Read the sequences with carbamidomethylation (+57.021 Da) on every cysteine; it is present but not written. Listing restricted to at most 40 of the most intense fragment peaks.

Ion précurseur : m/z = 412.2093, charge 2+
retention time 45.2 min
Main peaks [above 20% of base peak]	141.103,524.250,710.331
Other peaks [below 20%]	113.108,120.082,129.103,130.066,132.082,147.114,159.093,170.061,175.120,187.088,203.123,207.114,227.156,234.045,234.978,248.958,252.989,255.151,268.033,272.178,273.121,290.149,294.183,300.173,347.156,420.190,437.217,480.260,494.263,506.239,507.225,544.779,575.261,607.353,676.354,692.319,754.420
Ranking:
- LWSFDR (confidence 99%)
Modified residues: none
Molecular formula: C39H54N10O10
Calculated monoisotopic mass: 822.4024 Da
Bonds covered: 5 of 5
Precursor neutral mass: 822.404 Da
Identified fragments:
ion	m/z
y1 +R	175.12
y2 +D	290.15
y3 +F	437.22
y4 +S	524.25
y5 +W	710.33
b2 +LW	300.17
y2-NH3	273.12
y3-NH3	420.19
y4-H2O	506.24
y4-NH3	507.23
y5-H2O	692.32
y5-NH3^2+	347.16
a2	272.18
imm(F)	120.08
imm(W)	159.09

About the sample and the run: Sampled organism(s): Homo sapiens. Digestion protease: trypsin. Fragmentation was done with HCD.